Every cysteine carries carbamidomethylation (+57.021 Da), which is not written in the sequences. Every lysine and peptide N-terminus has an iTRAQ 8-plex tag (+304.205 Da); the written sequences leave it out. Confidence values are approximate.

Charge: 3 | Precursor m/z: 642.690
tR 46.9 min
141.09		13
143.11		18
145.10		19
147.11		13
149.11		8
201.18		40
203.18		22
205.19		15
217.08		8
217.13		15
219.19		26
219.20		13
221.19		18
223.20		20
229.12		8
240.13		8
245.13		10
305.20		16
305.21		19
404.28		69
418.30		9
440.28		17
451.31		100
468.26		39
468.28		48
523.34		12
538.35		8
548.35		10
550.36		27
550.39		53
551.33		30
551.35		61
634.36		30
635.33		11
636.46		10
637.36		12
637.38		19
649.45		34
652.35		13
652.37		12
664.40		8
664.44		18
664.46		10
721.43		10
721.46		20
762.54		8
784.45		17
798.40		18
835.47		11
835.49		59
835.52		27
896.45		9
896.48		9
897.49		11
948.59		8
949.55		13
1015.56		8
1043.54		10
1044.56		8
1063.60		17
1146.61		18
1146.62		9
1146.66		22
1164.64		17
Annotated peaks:
ion	m/z
whole tag	305.21
a1	440.28
y1	451.31
b1	468.28
b3-H2O	634.36
y3	637.38
b3	652.37
y4	784.45
b5	896.48
a6	1015.56
b6	1043.54
Likeliest peptide: YPSPFFVFGEK
Confidence in the match: 0.99
Also possible: nothing close
Modifications: only the fixed ones; Theoretical neutral mass: 1925.0548 Da; Matched intensity: 22%; Bonds covered: 7 of 10; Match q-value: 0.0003; Neutral mass: 1925.048 Da

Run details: The sample comes from Felis catus. Sample conditions: time: 7 days post-infection. Proteins were proteolysed with trypsin. The instrument used was TripleTOF 5600.